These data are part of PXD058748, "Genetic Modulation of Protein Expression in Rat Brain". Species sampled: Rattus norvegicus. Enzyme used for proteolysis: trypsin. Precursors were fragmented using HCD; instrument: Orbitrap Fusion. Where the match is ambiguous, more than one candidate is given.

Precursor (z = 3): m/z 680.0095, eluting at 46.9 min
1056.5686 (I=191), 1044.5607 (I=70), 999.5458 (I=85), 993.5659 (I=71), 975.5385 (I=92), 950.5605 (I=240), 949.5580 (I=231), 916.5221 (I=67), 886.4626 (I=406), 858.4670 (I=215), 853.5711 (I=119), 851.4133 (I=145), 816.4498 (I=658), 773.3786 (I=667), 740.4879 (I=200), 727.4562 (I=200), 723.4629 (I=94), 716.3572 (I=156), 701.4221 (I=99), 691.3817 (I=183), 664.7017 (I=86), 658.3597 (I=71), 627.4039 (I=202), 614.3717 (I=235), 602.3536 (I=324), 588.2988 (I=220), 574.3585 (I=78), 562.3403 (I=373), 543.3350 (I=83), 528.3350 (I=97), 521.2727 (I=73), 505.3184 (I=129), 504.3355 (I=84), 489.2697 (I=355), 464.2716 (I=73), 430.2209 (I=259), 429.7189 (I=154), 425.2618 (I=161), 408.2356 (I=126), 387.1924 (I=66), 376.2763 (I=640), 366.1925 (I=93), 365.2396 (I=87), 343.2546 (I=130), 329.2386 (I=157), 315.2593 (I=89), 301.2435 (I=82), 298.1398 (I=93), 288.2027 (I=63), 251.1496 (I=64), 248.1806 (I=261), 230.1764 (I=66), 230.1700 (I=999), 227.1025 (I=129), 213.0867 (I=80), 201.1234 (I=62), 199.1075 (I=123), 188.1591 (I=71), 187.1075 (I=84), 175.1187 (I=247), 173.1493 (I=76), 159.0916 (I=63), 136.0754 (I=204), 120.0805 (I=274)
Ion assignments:
y(1) +K[+229.1629] 376.2763
y(2) +E 505.3184
y(3) +G 562.3403
y(4) +E 691.3817
y(5) +C[+57.0215] 851.4133
b(3) +[+229.1629]-GWD 588.2988
b(4) +Q 716.3572
b(5) +G 773.3786
b(6) +L 886.4626
b(7) +L 999.5458
b(8) +G 1056.5686
a(6) 858.4670
Imm-W 159.0916
whole tag 230.1700
Top candidate: [+229.1629]-GWDQGLLGMC[+57.0215]EGEK[+229.1629]
Confidence: secure, 99%
Formula: C82[13C]8H142N20[15N]2O27S2
Theoretical neutral mass: 2037.0065 Da
Observed mass: 2037.007 Da
Order not fixed by the main ion series: G1-D3